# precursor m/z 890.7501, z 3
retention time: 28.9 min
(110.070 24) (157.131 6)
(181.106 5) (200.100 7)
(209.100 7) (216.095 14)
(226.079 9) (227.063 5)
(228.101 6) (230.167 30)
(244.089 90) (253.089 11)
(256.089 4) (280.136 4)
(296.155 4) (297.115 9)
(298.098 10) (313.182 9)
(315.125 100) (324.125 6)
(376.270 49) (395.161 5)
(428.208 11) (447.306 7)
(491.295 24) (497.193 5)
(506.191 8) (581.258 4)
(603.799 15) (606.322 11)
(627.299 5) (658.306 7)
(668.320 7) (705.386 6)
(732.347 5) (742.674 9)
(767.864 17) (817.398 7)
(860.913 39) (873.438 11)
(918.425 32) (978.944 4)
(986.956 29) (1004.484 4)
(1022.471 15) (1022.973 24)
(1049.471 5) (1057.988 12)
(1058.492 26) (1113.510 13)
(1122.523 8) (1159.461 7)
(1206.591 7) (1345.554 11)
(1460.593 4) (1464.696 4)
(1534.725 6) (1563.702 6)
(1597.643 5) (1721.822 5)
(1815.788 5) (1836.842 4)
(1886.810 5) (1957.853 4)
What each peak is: 376.270 y1 +K(tmt); 491.295 y2 +D; 606.322 y3 +D; 705.386 y4 +V; 1206.591 y8; 603.799 y8²⁺; 732.347 y10²⁺ +QE; 1534.725 y11 +A; 767.864 y11²⁺; 817.398 y12²⁺ +V; 860.913 y13²⁺ +S; 918.425 y14²⁺ +D; 986.956 y15²⁺ +H; 1022.471 y16²⁺ +A; 1057.988 y17²⁺ +A; 244.089 b2 +NE; 315.125 b3 +A; 428.208 b4 +I; 627.299 b6 +QA; 1004.484 y6-NH3; 1049.471 y17-NH3²⁺; 1113.510 y18-NH3²⁺; 226.079 b2-H2O; 227.063 b2-NH3; 297.115 b3-H2O; 298.098 b3-NH3; 216.095 a2; 181.106 internal AH-CO; 200.100 internal QA; 209.100 internal AH; 253.089 internal HD; 280.136 internal AAH; 313.182 internal AIQ; 324.125 internal AHD; 395.161 internal AAHD; 110.070 H immonium; 230.167 whole tag; 1022.973 y16²⁺ iso1; 1058.492 y17²⁺ iso1
Leading candidate: NEAIQAAHDSVAQEGQC(cam)RVDDK(tmt), almost certain
PTMs: carbamidomethylation on C17 and a TMT 6/10/11-plex tag on K22 | Formula: C105[13C]4H177N34[15N]O41S | Monoisotopic mass: 2669.2666 Da | Mass error: -14.3 ppm | Intensity explained: 82% | Organism: Mus musculus | Observed mass: 2669.228 Da

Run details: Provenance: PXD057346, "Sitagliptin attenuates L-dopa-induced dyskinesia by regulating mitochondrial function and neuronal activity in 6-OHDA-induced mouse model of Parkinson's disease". The sample analysed here came from Mus musculus. Experimental condition: run type: fraction series; material: striatum; mixed conditions: vehicle + L-dopa and sitagliptin + L-dopa; fraction: fraction 01. The protease here was trypsin. Peptides were fragmented with HCD and the spectra were recorded on Orbitrap Exploris 240.